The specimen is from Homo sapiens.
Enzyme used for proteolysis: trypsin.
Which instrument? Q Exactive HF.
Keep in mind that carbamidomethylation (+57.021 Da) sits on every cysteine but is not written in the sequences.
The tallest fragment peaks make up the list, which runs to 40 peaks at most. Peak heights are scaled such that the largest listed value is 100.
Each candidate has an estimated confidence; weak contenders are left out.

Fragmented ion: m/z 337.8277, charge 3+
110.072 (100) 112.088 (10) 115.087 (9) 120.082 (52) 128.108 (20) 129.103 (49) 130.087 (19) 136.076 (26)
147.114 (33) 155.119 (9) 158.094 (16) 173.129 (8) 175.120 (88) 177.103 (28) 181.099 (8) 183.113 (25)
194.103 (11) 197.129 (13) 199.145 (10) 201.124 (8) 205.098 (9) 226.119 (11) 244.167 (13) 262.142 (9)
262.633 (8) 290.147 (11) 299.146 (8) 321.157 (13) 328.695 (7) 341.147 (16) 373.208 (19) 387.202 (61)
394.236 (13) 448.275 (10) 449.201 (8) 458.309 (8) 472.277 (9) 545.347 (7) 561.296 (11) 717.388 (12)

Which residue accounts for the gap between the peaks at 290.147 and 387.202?
They sit 97.055 apart, and that matches proline (P) (residue mass 97.053).

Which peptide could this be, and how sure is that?
PQDFHPDR
ID confidence: 99%

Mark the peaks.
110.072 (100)[immonium H] 112.088 (10)[immonium R-NH3] 115.087 (9)[unknown] 120.082 (52)[immonium F] 128.108 (20)[unknown] 129.103 (49)[unknown] 130.087 (19)[unknown] 136.076 (26)[unknown]
147.114 (33)[unknown] 155.119 (9)[unknown] 158.094 (16)[y1-NH3] 173.129 (8)[unknown] 175.120 (88)[y1] 177.103 (28)[unknown] 181.099 (8)[unknown] 183.113 (25)[unknown]
194.103 (11)[y3²⁺] 197.129 (13)[unknown] 199.145 (10)[unknown] 201.124 (8)[unknown] 205.098 (9)[unknown] 226.119 (11)[b2] 244.167 (13)[unknown] 262.142 (9)[unknown]
262.633 (8)[y4²⁺] 290.147 (11)[y2] 299.146 (8)[unknown] 321.157 (13)[unknown] 328.695 (7)[unknown] 341.147 (16)[b3] 373.208 (19)[unknown] 387.202 (61)[y3]
394.236 (13)[unknown] 448.275 (10)[unknown] 449.201 (8)[y7-NH3²⁺] 458.309 (8)[unknown] 472.277 (9)[unknown] 545.347 (7)[unknown] 561.296 (11)[unknown] 717.388 (12)[unknown]

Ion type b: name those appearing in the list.
b2 and b3.

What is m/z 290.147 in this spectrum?
Peak m/z 290.147 -> y2: the last 2 residues (DR), charge 1+.

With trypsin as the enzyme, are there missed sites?
Count: 0.

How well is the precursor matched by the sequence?
m/z (calc) = 337.8263; error = +4.2 ppm.